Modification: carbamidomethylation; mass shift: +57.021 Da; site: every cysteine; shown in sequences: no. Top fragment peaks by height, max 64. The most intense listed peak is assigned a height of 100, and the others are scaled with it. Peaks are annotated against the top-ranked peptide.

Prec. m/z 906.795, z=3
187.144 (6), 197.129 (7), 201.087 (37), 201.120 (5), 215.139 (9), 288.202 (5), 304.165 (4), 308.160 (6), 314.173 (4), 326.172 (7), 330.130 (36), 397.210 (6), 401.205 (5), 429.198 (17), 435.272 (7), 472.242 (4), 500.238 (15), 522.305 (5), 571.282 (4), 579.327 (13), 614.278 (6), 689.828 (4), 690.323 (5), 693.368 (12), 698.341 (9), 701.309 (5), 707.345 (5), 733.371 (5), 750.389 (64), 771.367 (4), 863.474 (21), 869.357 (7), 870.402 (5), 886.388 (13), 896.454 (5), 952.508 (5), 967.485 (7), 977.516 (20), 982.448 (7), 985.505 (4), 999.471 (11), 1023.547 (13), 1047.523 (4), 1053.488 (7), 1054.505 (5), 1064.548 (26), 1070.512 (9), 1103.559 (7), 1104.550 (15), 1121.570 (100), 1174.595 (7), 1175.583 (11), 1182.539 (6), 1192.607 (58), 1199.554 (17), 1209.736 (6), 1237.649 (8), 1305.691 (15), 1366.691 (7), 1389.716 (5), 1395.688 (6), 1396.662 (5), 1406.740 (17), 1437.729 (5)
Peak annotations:
1121.570 → y11+
750.389 → y7+
1192.607 → y12+
201.087 → b2+
330.130 → b3+
1064.548 → y10+
863.474 → y8+
977.516 → y9+
1406.740 → y14+
1199.554 → b12+
429.198 → b4+
1305.691 → y13+
1104.550 → y11-NH3+
500.238 → b5+
579.327 → y5+
886.388 → b9+
693.368 → y6+
999.471 → b10+
1175.583 → y12-NH3+
215.139 → int IT
1070.512 → b11+
1103.559 → y11-H2O+
197.129 → int IT-H2O
982.448 → b10-NH3+
1053.488 → b11-NH3+
869.357 → b9-NH3+
435.272 → y3+
1174.595 → y12-H2O+
614.278 → b6+
187.144 → int IT-CO
701.309 → b7+
952.508 → y19++
288.202 → y2+
401.205 → a4+
1396.662 → b14-NH3+
1389.716 → y14-NH3+
522.305 → y4+
1047.523 → y10-NH3+
314.173 → int LAE
472.242 → a5+
Peptide matches:
  AEEVANSNALAEITLAGSNLGNGSFLR	99%
Mods: none | Molecular formula: C115H188N34O42 | Theoretical neutral mass: 2717.3620 Da | Matched intensity: 82% | From protein: N/a (Copine, D7FXN0) | Protein positions: 153-179 | Species: Ectocarpus siliculosus | Precursor neutral mass: 2717.363 Da | Stretches of unproven order: A1-E2, L26-R27

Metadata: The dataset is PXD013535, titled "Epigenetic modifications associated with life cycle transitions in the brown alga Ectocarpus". The sample was prepared from Ectocarpus siliculosus. Protein digestion was performed with trypsin. MS/MS on Q Exactive HF-X, fragmentation by HCD.